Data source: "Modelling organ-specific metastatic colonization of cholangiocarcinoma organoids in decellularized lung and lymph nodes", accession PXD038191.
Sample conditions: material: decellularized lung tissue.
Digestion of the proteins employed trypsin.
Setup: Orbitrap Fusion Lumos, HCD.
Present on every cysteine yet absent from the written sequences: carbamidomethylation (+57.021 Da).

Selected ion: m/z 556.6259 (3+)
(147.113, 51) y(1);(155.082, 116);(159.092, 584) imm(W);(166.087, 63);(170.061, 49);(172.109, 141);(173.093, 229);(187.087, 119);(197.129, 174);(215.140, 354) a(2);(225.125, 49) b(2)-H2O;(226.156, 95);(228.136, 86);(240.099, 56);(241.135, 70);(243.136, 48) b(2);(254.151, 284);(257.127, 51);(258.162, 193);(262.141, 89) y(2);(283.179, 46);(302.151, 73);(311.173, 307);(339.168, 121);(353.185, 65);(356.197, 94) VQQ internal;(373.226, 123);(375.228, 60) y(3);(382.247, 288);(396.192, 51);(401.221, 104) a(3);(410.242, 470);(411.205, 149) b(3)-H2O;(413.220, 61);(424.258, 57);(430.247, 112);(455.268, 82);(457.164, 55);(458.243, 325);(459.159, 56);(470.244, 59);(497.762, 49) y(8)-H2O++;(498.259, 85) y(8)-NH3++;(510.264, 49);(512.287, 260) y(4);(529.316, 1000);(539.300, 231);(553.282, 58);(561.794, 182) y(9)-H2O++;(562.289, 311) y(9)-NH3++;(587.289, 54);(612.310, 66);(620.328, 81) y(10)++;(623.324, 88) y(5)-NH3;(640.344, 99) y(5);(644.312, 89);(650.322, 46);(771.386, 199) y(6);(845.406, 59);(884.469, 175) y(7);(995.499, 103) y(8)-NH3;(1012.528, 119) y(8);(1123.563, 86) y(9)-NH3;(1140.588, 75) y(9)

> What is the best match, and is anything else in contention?
ELWVQQLMQHLDK (99%)

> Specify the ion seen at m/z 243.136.
Peak m/z 243.136 -> b(2): the first 2 residues (EL), charge 1+.

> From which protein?
C-C motif chemokine 21 (CCL21, O00585), residues 80 to 92.

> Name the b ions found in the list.
b2.

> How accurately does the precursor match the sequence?
Error +3.4 ppm vs. calculated m/z 556.6240.